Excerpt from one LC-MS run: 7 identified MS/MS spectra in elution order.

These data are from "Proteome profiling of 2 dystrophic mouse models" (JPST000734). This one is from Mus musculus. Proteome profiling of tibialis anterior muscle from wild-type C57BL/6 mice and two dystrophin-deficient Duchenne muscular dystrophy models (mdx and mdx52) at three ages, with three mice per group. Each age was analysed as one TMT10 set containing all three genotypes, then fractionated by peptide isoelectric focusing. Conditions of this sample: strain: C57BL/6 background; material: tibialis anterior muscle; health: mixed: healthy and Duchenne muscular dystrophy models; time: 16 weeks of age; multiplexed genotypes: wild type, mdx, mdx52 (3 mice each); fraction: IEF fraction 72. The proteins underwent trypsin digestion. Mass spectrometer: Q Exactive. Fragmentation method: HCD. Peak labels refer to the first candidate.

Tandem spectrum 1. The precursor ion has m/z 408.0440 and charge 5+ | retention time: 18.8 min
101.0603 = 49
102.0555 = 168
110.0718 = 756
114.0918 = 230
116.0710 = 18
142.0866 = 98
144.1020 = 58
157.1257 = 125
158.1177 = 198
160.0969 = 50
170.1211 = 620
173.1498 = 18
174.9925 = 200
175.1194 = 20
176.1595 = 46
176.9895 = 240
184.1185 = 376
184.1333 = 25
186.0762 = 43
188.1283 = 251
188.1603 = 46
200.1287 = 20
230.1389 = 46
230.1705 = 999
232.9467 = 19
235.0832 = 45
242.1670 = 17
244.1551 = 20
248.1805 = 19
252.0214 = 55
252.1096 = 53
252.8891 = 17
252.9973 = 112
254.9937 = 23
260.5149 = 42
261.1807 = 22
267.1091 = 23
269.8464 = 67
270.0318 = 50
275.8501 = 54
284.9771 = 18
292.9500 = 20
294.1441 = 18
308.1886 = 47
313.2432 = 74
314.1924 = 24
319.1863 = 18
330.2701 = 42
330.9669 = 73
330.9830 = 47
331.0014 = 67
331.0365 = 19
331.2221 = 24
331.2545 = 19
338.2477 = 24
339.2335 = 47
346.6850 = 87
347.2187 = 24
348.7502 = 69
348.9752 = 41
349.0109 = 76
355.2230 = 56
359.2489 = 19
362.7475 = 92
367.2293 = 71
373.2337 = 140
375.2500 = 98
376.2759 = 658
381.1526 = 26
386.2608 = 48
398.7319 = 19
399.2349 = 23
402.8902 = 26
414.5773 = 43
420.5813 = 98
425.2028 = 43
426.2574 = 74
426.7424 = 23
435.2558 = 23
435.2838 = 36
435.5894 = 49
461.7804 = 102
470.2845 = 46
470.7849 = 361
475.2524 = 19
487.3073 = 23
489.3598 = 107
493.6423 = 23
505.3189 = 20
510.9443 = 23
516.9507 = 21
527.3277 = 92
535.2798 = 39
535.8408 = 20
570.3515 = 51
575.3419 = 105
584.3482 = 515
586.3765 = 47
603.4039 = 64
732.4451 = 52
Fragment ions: 102.0555 [imm. E]; 110.0718 [imm. H]; 184.1185 [b_1²⁺]; 230.1705 [tag ion]; 242.1670 [b_2³⁺]; 275.8501 [b_3³⁺]; 314.1924 [b_4³⁺]; 339.2335 [a_1]; 359.2489 [y_1-NH3]; 362.7475 [b_2²⁺]; 367.2293 [b_1]; 376.2759 [y_1]; 381.1526 [internal-NHE]; 426.7424 [y_5-NH3²⁺]; 435.2558 [y_5²⁺]; 435.5894 [b_7³⁺]; 461.7804 [b_4-H2O²⁺]; 470.7849 [b_4²⁺]; 489.3598 [y_2]; 527.3277 [b_5²⁺]; 575.3419 [b_6-H2O²⁺]; 584.3482 [b_6²⁺]; 586.3765 [y_3-NH3]; 603.4039 [y_3]; 732.4451 [y_4]
Top candidate: [TMT6plex]-HK[TMT6plex]TDLNHENLK[TMT6plex]
Certainty: near certain
Theoretical neutral mass: 2035.1783 Da
Intensity explained: 50%
From protein: Creatine kinase M-type (Ckm, P07310)
Precursor neutral mass: 2035.184 Da
Order taken from the database: none

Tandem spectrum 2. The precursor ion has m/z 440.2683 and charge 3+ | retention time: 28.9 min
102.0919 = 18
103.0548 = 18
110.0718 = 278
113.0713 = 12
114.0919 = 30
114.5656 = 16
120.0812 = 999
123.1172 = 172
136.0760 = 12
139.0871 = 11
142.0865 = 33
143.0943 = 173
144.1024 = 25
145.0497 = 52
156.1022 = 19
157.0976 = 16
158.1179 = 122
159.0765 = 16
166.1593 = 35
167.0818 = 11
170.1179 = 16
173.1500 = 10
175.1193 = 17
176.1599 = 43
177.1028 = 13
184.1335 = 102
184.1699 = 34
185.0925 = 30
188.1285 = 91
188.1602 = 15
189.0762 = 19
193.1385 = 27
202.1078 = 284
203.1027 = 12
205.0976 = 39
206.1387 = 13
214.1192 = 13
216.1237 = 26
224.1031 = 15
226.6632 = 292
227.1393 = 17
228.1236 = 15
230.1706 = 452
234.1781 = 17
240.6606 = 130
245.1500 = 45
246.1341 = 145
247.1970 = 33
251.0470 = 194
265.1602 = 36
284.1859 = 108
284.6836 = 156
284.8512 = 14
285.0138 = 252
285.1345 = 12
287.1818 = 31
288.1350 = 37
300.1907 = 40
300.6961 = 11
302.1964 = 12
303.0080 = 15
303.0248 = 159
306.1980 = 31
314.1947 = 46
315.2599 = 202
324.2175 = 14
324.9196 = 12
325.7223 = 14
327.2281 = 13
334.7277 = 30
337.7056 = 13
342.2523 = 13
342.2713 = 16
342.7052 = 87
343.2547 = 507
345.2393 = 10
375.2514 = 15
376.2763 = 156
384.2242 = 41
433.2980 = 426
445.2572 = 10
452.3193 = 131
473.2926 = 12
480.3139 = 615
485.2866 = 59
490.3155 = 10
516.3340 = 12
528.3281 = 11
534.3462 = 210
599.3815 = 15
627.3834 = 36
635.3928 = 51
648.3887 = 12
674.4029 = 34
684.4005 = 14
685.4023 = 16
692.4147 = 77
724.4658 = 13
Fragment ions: 110.0718 [imm. H]; 120.0812 [imm. F]; 159.0765 [internal-GT]; 177.1028 [internal-FG-CO]; 185.0925 [internal-TT-H2O]; 203.1027 [internal-TT]; 205.0976 [internal-FG]; 230.1706 [tag ion]; 240.6606 [b_2²⁺]; 285.1345 [internal-HF]; 314.1947 [b_3²⁺]; 315.2599 [a_1]; 337.7056 [y_5-H2O²⁺]; 342.7052 [b_4²⁺]; 343.2547 [b_1]; 376.2763 [y_1]; 384.2242 [b_5-H2O²⁺]; 433.2980 [y_2]; 452.3193 [a_2]; 480.3139 [b_2]; 516.3340 [y_3-H2O]; 534.3462 [y_3]; 599.3815 [a_3]; 627.3834 [b_3]; 635.3928 [y_4]; 674.4029 [y_5-H2O]; 684.4005 [b_4]; 692.4147 [y_5]
Top candidate: [TMT6plex]-IHFGTTGK[TMT6plex]
Certainty: near certain
Theoretical neutral mass: 1317.7811 Da
Intensity explained: 58%
Precursor neutral mass: 1317.783 Da
Order taken from the database: none

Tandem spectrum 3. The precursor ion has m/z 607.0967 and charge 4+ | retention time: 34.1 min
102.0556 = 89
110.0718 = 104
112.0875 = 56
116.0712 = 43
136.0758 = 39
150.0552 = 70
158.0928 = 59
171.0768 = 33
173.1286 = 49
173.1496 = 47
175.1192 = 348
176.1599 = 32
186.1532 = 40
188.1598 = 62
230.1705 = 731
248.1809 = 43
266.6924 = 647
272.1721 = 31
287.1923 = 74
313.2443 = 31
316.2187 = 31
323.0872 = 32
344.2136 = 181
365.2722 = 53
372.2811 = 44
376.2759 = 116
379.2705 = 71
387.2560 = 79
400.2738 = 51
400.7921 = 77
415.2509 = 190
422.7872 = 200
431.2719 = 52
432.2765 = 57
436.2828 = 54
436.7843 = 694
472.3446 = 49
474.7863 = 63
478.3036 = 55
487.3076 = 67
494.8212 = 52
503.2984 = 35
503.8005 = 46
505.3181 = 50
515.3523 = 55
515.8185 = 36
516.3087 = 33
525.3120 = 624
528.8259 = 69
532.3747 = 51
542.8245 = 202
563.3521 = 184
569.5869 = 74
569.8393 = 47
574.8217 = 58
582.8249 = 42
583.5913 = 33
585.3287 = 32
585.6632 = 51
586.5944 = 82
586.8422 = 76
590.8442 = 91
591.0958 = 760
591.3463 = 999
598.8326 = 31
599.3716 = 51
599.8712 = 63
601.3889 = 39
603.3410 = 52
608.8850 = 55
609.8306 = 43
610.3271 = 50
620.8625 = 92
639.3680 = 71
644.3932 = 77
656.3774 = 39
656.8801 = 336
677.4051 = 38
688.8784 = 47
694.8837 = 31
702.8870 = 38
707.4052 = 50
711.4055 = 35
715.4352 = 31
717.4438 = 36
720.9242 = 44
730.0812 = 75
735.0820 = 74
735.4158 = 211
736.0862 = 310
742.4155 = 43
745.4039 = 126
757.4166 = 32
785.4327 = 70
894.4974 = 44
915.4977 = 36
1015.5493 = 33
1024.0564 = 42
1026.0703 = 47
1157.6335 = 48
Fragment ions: 102.0556 [imm. E]; 112.0875 [imm. R-NH3]; 158.0928 [y_1-NH3]; 175.1192 [y_1]; 230.1705 [tag ion]; 266.6924 [y_2²⁺]; 287.1923 [b_1]; 372.2811 [a_2]; 379.2705 [b_3²⁺]; 400.2738 [b_2]; 431.2719 [y_5²⁺]; 436.7843 [b_4²⁺]; 474.7863 [y_6²⁺]; 515.3523 [y_2-NH3]; 516.3087 [y_7-H2O²⁺]; 525.3120 [y_7²⁺]; 532.3747 [y_2]; 574.8217 [b_6²⁺]; 582.8249 [y_8²⁺]; 591.0958 [parent-CH4SO⁴⁺]; 591.3463 [parent-CH4SO⁴⁺ isotope]; 639.3680 [y_9²⁺]; 644.3932 [y_3-NH3]; 688.8784 [b_8²⁺]; 694.8837 [y_10-H2O²⁺]
Top candidate: [TMT6plex]-GLK[TMT6plex]DM[Oxidation]ELDTSSIEK[TMT6plex]R
Certainty: near certain
Theoretical neutral mass: 2424.3503 Da
Intensity explained: 52%
From protein: Ryanodine receptor 1 (Ryr1, E9PZQ0)
Precursor neutral mass: 2424.358 Da
Order taken from the database: M5-E6, S11-E13

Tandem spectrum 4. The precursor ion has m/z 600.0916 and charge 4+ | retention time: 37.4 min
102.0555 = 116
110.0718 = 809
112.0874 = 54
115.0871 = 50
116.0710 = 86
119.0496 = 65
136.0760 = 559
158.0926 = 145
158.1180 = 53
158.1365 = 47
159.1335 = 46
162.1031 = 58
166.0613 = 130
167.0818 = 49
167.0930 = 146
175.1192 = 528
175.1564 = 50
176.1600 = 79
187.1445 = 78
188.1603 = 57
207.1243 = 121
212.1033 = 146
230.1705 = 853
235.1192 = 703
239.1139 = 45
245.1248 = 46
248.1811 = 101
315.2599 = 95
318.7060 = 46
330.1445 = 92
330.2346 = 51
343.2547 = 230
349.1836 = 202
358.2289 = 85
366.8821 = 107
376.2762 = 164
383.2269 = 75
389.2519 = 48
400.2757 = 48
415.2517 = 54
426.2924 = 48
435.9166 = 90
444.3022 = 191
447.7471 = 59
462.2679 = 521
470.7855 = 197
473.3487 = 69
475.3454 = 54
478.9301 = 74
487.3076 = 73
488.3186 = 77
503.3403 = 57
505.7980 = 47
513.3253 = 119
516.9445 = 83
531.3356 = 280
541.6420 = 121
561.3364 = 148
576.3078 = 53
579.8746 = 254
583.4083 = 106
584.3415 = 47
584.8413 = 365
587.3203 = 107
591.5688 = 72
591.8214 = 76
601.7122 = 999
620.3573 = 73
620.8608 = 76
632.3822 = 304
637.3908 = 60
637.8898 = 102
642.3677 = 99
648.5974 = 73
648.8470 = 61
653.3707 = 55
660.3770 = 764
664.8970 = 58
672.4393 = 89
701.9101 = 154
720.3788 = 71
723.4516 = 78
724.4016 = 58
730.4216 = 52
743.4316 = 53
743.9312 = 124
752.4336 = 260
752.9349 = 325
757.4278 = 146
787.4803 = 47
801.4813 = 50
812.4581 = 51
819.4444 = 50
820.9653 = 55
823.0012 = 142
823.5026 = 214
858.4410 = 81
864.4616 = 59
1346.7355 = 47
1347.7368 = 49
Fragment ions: 102.0555 [imm. E]; 110.0718 [imm. H]; 112.0874 [imm. R-NH3]; 158.0926 [y_1-NH3]; 175.1192 [y_1]; 230.1705 [tag ion]; 315.2599 [a_1]; 343.2547 [b_1]; 389.2519 [y_3]; 426.2924 [b_2-H2O]; 444.3022 [b_2]; 447.7471 [b_6²⁺]; 488.3186 [y_4]; 503.3403 [a_3]; 513.3253 [b_3-H2O]; 531.3356 [b_3]; 579.8746 [y_8²⁺]; 632.3822 [a_4]; 637.3908 [y_9²⁺]; 642.3677 [b_4-H2O]; 660.3770 [b_4]; 672.4393 [y_6]; 701.9101 [y_10²⁺]; 743.4316 [y_11-H2O²⁺]; 752.4336 [y_11²⁺]; 752.9349 [y_11²⁺ isotope]; 757.4278 [b_5]; 801.4813 [y_7]; 812.4581 [y_12-NH3²⁺]; 820.9653 [y_12²⁺]
Top candidate: [TMT6plex]-LTSEPHTEDK[TMT6plex]EALVTIR
Certainty: near certain
Theoretical neutral mass: 2396.3317 Da
Intensity explained: 43%
From protein: Ataxin-10 (Atxn10, P28658)
Precursor neutral mass: 2396.337 Da
Order taken from the database: A12-L13, T15-I16

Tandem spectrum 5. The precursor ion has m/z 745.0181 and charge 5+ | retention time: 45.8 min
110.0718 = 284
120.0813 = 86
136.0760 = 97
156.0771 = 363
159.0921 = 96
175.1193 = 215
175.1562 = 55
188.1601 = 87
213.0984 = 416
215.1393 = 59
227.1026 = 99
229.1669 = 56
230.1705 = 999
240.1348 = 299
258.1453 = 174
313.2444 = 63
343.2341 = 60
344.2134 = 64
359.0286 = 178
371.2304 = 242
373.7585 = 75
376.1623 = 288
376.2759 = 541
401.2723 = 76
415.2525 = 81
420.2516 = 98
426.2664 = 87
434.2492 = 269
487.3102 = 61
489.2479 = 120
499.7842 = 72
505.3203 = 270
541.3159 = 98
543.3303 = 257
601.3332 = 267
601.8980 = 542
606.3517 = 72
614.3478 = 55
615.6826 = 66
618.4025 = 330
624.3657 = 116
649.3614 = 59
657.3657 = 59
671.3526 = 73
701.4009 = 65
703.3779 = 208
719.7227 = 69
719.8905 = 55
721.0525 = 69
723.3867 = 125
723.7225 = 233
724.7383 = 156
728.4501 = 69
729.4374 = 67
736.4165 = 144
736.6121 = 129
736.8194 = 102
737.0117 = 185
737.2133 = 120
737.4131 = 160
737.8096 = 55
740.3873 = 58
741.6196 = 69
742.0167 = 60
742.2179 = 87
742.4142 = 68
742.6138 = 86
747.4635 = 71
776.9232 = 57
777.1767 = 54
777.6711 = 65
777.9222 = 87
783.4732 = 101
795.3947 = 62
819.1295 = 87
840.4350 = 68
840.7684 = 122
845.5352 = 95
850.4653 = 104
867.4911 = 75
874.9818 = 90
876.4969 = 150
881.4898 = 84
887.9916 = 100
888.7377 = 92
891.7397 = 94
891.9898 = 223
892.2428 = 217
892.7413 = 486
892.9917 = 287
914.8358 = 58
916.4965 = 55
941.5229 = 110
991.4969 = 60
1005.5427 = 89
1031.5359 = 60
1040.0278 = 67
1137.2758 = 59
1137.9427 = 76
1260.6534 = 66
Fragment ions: 120.0813 [imm. F]; 159.0921 [imm. W]; 230.1705 [tag ion]; 376.2759 [y_1]; 426.2664 [b_2-NH3]; 434.2492 [b_6²⁺]; 487.3102 [y_2-H2O]; 505.3203 [y_2]; 541.3159 [b_8²⁺]; 601.8980 [y_6²⁺]; 614.3478 [b_12³⁺]; 618.4025 [y_3]; 624.3657 [b_4-NH3]; 657.3657 [b_13³⁺]; 728.4501 [y_4-H2O]; 729.4374 [y_4-NH3]; 741.6196 [parent-NH3⁵⁺]; 783.4732 [y_9²⁺]; 840.4350 [b_18³⁺]; 840.7684 [b_18³⁺ isotope]; 845.5352 [y_5]; 850.4653 [b_6-NH3]; 867.4911 [b_6]; 876.4969 [y_11²⁺]; 1005.5427 [y_13²⁺]
Top candidate: [TMT6plex]-GRPTPEITWSK[TMT6plex]EEGEFTDK[TMT6plex]VQIEK[TMT6plex]
Certainty: very likely
Theoretical neutral mass: 3720.0546 Da
Intensity explained: 33%
From protein: Titin (Ttn, A2ASS6)
Precursor neutral mass: 3720.054 Da
Order taken from the database: G1-E6, I7-T8, W9-K11, G14-E15, F16-D18, V20-Q21

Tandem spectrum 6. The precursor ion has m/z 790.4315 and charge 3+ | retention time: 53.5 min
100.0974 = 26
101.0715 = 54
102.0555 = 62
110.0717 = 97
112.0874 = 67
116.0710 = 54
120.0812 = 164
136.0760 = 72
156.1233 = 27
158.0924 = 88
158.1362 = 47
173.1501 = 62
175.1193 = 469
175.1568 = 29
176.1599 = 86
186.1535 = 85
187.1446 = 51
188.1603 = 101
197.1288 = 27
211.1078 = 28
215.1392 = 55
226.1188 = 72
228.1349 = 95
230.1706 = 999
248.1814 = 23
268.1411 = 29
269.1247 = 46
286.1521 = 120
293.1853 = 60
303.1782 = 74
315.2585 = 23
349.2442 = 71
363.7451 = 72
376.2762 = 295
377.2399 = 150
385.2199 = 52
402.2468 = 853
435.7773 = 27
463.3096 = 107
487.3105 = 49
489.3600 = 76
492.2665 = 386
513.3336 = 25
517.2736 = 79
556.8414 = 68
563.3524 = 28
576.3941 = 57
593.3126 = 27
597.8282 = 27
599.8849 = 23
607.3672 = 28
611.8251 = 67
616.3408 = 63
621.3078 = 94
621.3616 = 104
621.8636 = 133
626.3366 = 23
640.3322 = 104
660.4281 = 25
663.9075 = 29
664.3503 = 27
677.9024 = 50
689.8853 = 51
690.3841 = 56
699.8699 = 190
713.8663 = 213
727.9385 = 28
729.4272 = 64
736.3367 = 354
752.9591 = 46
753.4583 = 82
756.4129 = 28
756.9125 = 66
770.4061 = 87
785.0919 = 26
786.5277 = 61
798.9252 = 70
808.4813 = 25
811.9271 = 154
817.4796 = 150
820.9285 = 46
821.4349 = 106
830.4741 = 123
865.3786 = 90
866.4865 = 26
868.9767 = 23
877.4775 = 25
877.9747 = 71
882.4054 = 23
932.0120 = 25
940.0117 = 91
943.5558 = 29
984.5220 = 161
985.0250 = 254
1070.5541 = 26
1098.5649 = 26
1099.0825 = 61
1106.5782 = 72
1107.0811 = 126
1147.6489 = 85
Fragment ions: 101.0715 [imm. Q]; 102.0555 [imm. E]; 112.0874 [imm. R-NH3]; 120.0812 [imm. F]; 158.0924 [y_1-NH3]; 175.1193 [y_1]; 187.1446 [internal-IT-CO]; 197.1288 [internal-IT-H2O]; 215.1392 [internal-IT]; 228.1349 [internal-VQ]; 230.1706 [tag ion]; 286.1521 [y_2-NH3]; 303.1782 [y_2]; 349.2442 [a_1]; 377.2399 [b_1]; 385.2199 [y_3-NH3]; 402.2468 [y_3]; 487.3105 [internal-EK[TMT6plex]]; 492.2665 [b_2]; 517.2736 [y_4]; 593.3126 [a_3]; 611.8251 [b_6²⁺]; 616.3408 [y_5]; 621.3078 [b_3]; 640.3322 [b_7²⁺]; 713.8663 [b_8²⁺]; 729.4272 [y_6]; 736.3367 [b_4]; 752.9591 [y_11²⁺]; 753.4583 [y_11²⁺ isotope]; 770.4061 [b_9²⁺]; 808.4813 [y_12-H2O²⁺]; 811.9271 [b_10-H2O²⁺]; 817.4796 [y_12²⁺]; 820.9285 [b_10²⁺]; 830.4741 [y_7]; 865.3786 [b_5]; 866.4865 [y_13-NH3²⁺]; 877.4775 [b_11²⁺]; 943.5558 [y_8]; 984.5220 [b_13²⁺]; 985.0250 [b_13²⁺ isotope]; 1147.6489 [y_10]
Top candidate: [TMT6plex]-FDEDEK[TMT6plex]GFITIVDVQR
Certainty: near certain
Theoretical neutral mass: 2368.2680 Da
Intensity explained: 65%
From protein: Glycerol-3-phosphate dehydrogenase, mitochondrial (Gpd2, Q64521)
Precursor neutral mass: 2368.273 Da
Order taken from the database: none

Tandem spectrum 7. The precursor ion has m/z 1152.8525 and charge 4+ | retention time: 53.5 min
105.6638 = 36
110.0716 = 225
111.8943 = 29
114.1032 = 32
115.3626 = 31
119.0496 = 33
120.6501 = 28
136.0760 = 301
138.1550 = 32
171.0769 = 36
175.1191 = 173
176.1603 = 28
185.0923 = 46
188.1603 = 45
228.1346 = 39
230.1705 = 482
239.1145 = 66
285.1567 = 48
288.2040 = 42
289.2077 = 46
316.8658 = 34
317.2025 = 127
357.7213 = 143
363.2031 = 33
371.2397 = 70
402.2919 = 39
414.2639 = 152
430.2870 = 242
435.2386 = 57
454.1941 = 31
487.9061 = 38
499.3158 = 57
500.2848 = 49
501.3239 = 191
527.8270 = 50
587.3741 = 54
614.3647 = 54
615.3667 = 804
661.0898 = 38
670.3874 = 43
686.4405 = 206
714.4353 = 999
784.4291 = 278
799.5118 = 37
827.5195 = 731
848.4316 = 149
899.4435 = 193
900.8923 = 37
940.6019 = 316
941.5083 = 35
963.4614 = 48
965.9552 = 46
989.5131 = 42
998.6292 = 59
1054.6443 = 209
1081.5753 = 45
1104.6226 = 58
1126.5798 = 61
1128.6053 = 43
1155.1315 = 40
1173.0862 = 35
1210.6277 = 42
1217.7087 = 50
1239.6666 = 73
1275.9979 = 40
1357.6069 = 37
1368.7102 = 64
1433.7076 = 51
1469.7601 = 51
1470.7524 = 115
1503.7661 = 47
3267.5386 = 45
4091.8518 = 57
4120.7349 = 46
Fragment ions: 110.0716 [imm. H]; 136.0760 [imm. Y]; 175.1191 [y_1]; 228.1346 [internal-IN]; 230.1705 [tag ion]; 239.1145 [internal-TH]; 285.1567 [internal-ANV]; 288.2040 [y_2]; 289.2077 [a_1]; 317.2025 [b_1]; 371.2397 [y_3-CH4SO]; 402.2919 [a_2]; 430.2870 [b_2]; 435.2386 [y_3]; 500.2848 [y_4-CH4SO]; 501.3239 [b_3]; 587.3741 [a_4]; 615.3667 [b_4]; 670.3874 [y_6-CH4SO]; 686.4405 [a_5]; 714.4353 [b_5]; 784.4291 [y_7-CH4SO]; 827.5195 [b_6]; 848.4316 [y_7]; 940.6019 [b_7]; 963.4614 [y_8]; 1054.6443 [b_9]; 1126.5798 [y_10-CH4SO]; 1217.7087 [b_10]; 1239.6666 [y_11-CH4SO]; 1368.7102 [y_12-CH4SO]; 1469.7601 [y_13-CH4SO]
Top candidate: [TMT6plex]-SLANVILGGYGTTSTAGGK[TMT6plex]PM[Oxidation]EISGTHTEINLDNAVEM[Oxidation]IR
Certainty: very likely
Theoretical neutral mass: 4607.3617 Da
Intensity explained: 75%
From protein: NAD(P) transhydrogenase, mitochondrial (Nnt, Q61941)
Precursor neutral mass: 4607.381 Da
Order taken from the database: G11-L32, N34-E37